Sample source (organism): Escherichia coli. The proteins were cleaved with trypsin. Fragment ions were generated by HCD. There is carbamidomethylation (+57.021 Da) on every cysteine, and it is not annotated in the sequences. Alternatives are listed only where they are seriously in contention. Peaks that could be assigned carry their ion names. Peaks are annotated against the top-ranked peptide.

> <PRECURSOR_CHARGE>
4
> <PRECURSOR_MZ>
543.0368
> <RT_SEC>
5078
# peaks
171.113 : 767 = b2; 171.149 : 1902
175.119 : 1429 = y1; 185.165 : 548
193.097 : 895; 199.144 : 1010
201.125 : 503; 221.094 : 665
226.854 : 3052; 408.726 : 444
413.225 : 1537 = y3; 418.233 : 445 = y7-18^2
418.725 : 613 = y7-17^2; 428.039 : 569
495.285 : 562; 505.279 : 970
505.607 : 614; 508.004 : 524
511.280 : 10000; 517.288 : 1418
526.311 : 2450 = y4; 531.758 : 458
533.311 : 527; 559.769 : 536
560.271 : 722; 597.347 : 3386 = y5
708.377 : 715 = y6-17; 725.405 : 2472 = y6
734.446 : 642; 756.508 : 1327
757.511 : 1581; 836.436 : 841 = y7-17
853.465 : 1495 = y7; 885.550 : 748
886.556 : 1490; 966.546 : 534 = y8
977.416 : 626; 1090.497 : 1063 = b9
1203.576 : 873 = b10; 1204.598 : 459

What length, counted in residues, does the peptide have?
It contains 18 residues.

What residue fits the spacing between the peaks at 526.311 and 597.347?
Gap 71.036: alanine (A), residue mass 71.037.

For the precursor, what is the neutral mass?
2168.118 Da; that is (m/z − 1.00728) times 4.

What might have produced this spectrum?
LGYTFNHQELLQQALTHR
Assignment confidence: confident
Could also be: none close

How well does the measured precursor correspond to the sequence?
Using the theoretical m/z of 543.0354, one obtains an error of +2.5 ppm.